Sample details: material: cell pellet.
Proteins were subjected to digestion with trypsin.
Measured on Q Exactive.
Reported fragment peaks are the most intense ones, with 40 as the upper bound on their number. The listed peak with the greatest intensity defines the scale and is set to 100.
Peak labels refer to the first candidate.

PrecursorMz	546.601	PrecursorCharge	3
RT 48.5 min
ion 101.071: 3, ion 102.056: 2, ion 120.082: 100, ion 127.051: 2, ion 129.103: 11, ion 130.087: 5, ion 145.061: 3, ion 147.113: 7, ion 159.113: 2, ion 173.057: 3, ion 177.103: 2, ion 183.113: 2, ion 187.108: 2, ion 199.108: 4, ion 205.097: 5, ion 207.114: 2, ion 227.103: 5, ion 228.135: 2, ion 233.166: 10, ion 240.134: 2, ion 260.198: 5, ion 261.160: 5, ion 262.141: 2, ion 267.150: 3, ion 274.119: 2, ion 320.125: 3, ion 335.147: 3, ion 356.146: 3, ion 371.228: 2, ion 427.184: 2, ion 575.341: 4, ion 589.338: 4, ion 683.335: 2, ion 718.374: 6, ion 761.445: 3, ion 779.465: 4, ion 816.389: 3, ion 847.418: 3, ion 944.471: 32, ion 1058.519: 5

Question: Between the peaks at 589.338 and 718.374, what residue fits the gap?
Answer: The spacing of 129.036 matches glutamate (E), whose residue mass is 129.043.

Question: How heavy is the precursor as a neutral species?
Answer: A neutral mass of 1636.781 Da follows from (m/z − 1.00728) × 3.

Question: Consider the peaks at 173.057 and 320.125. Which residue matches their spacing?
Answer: The match is phenylalanine (F): gap 147.068, residue mass 147.068.

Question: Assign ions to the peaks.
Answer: 147.113 y1, 262.141 y2, 589.338 y5, 718.374 y6, 847.418 y7, 944.471 y8, 1058.519 y9, 173.057 b2, 320.125 b3, 129.103 y1-18, 130.087 y1-17, 187.108 y3-17^2, 145.061 a2, 177.103 internal-GF-28, 199.108 internal-PE-28, 205.097 internal-GF, 227.103 internal-PE, 228.135 internal-LN, 233.166 internal-FL-28, 261.160 internal-FL, 356.146 internal-PEE, 427.184 internal-PEEA, 683.335 internal-PEEAQK, 101.071 imm. Q, 102.056 imm. E, 120.082 imm. F

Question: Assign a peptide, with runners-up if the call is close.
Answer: DGFFLNPEEAQKDK 99%

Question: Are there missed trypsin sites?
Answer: The peptide has 1, after K12.

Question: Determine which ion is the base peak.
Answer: m/z 120.082 is imm. F: the immonium ion of phenylalanine.